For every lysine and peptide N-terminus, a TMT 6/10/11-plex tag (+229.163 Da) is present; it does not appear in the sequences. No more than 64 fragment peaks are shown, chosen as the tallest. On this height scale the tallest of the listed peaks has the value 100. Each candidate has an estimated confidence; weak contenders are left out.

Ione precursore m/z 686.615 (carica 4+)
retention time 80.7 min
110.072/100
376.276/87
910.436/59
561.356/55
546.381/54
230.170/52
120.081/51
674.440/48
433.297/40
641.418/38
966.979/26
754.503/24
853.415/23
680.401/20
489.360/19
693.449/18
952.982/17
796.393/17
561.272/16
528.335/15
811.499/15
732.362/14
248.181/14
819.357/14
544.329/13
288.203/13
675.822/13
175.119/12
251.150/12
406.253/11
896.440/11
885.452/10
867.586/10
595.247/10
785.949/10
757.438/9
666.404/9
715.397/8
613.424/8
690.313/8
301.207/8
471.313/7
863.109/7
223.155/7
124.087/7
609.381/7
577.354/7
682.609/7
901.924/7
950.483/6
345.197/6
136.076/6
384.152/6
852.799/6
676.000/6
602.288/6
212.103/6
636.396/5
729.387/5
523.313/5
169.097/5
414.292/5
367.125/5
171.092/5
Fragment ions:
| m/z | ion |
|---|---|
| 376.276 | y1 +K |
| 433.297 | y2 +G |
| 561.356 | y3 +Q |
| 674.440 | y4 +L |
| 811.499 | y5 +H |
| 406.253 | y5^2 |
| 345.197 | b1 +D |
| 561.272 | b3 +TD |
| 690.313 | b4 +E |
| 819.357 | b5 +E |
| 602.288 | b8^2 +VRE |
| 675.822 | b9^2 +F |
| 732.362 | b10^2 +L |
| 796.393 | b11^2 +Q |
| 853.415 | b12^2 +N |
| 910.436 | b13^2 +N |
| 966.979 | b14^2 +L |
| 544.329 | y3-NH3 |
| 901.924 | b13-NH3^2 |
| 223.155 | internal-LH-CO |
| 251.150 | internal-LH |
| 110.072 | H immonium |
| 120.081 | F immonium |
| 230.170 | cleaved tag |
Interpretation: DTDEEVREFLQNNLHLQGK
Confidence: 99%
Modified residues: only the fixed ones
Formula: C113[13C]8H193N31[15N]2O39
Cleavages seen: 15 of 18
Protein: Ryanodine receptor 1 (RYR1, A0A3Q2ID92)
Species: Equus caballus
Neutral mass: 2742.431 Da
Order not fixed by the main ion series: T2-D3, V6-E8

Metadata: Taxonomy: Equus caballus. The sample: strain: Warmblood; material: gluteus medius muscle; mixed groups: myofibrillar myopathy and control horses in one TMT10 set; extract: RIPA buffer protein extract, tryptic peptides. Proteins were cut into peptides with trypsin. The peptides were measured on Q Exactive HF.